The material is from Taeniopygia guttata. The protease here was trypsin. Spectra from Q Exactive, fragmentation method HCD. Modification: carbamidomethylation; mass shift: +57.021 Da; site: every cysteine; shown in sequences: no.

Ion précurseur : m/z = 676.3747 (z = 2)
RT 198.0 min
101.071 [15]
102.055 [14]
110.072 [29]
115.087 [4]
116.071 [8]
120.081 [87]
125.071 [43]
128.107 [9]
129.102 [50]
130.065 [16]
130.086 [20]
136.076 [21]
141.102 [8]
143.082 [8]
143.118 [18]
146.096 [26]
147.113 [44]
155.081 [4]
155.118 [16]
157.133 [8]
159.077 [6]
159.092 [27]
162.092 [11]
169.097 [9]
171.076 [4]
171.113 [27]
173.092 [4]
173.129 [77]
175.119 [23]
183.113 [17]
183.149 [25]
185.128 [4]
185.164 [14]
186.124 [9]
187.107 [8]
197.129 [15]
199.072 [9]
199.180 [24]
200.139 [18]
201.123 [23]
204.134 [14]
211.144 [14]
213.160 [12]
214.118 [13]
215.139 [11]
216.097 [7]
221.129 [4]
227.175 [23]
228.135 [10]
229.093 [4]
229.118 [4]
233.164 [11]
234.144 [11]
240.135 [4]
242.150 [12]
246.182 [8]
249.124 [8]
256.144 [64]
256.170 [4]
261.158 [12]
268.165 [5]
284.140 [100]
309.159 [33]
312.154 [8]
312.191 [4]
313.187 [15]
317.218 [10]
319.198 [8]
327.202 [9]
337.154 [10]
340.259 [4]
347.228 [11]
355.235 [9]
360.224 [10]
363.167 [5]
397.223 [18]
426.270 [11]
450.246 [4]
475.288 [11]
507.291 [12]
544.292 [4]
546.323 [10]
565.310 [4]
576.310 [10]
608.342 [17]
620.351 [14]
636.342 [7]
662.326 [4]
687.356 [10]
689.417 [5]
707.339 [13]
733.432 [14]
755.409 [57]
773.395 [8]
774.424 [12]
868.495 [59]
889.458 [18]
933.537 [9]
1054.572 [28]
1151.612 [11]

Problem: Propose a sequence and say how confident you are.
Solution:
- SLPWIFTFNVK, probability 99%

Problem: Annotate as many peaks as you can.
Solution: imm(F) = 120.081, y1-H2O = 129.102, y1-NH3 = 130.086, y1 = 147.113, imm(W) = 159.092, a2 = 173.129, b2-H2O = 183.113, b2 = 201.123, y2 = 246.182, y3 = 360.224, int TFN = 363.167, int LPW = 397.223, y4 = 507.291, int PWIF = 544.292, y9(2+) = 576.310, y5 = 608.342, y6 = 755.409, y7 = 868.495, y8 = 1054.572, y9 = 1151.612

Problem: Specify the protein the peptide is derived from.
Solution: Erythrocyte membrane protein band 4.1 like 2 (EPB41L2, H0ZN80), residues 275 to 285.

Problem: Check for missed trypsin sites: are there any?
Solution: None present.

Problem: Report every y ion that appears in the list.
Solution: y1, y2, y3, y4, y5, y6, y7, y8 and y9.

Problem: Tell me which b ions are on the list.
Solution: b2.